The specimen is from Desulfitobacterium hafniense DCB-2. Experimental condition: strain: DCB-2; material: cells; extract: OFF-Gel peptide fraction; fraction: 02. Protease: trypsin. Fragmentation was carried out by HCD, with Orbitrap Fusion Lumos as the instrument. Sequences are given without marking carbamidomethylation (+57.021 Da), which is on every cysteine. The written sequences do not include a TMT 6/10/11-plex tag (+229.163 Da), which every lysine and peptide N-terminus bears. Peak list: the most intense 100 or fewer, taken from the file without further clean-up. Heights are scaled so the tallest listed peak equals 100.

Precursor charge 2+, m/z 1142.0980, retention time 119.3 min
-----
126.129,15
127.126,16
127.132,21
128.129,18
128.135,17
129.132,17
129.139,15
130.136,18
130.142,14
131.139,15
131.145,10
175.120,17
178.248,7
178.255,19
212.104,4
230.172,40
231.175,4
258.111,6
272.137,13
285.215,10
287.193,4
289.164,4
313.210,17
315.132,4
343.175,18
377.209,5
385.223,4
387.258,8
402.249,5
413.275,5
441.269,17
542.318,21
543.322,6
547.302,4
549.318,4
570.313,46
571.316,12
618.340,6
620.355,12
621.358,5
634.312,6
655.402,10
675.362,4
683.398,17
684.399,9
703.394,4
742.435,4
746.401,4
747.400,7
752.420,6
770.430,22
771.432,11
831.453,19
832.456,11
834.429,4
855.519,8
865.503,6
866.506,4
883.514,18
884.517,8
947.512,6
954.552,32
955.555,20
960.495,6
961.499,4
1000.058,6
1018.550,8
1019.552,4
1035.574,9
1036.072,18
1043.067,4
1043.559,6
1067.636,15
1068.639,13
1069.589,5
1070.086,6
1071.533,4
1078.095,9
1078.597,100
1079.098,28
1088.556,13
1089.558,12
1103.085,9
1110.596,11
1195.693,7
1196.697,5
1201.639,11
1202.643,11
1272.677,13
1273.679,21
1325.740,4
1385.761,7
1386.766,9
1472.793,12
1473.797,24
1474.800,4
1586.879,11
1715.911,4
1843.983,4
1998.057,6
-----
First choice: M[Oxidation]QEISLAIQEGAM[Oxidation]AFLNR
Match probability: 0.90
Modified residues: oxidation on M1 and oxidation on M13
Elemental formula: C95[13C]4H164N25[15N]O31S2
Monoisotopic mass: 2282.1602 Da
Error: +9.3 ppm
Intensity explained: 60%
Bond coverage: 11 of 17
Neutral mass: 2282.181 Da
Order not shown by the fragments: Q2-E3, I8-M13
Peak labels: 175.120: y1 | 289.164: y2 | 402.249: y3 | 549.318: y4 | 620.355: y5 | 377.209: b1 | 634.312: b3 | 747.400: b4 | 834.429: b5 | 947.512: b6 | 1018.550: b7 | 272.137: y2-NH3 | 385.223: y3-NH3 | 703.394: y6-CH4SO | 831.453: y8-CH4SO | 960.495: y9-CH4SO | 1088.556: y10-CH4SO | 1201.639: y11-CH4SO | 1272.677: y12-CH4SO | 1385.761: y13-CH4SO | 1472.793: y14-CH4SO | 441.269: b2-CH4SO | 570.313: b3-CH4SO | 683.398: b4-CH4SO | 770.430: b5-CH4SO | 883.514: b6-CH4SO | 954.552: b7-CH4SO | 1067.636: b8-CH4SO | 1195.693: b9-CH4SO | 230.172: intact tag | 126.129: reporter | 127.126: reporter | 127.132: reporter | 128.129: reporter | 128.135: reporter | 129.132: reporter | 129.139: reporter | 130.136: reporter | 130.142: reporter | 131.139: reporter | 131.145: reporter | 231.175: intact tag isotope | 571.316: b3-CH4SO isotope | 621.358: y5 isotope | 684.399: b4-CH4SO isotope | 771.432: b5-CH4SO isotope | 832.456: y8-CH4SO isotope | 884.517: b6-CH4SO isotope | 955.555: b7-CH4SO isotope | 961.499: y9-CH4SO isotope | 1019.552: b7 isotope | 1068.639: b8-CH4SO isotope | 1089.558: y10-CH4SO isotope | 1196.697: b9-CH4SO isotope | 1202.643: y11-CH4SO isotope | 1386.766: y13-CH4SO isotope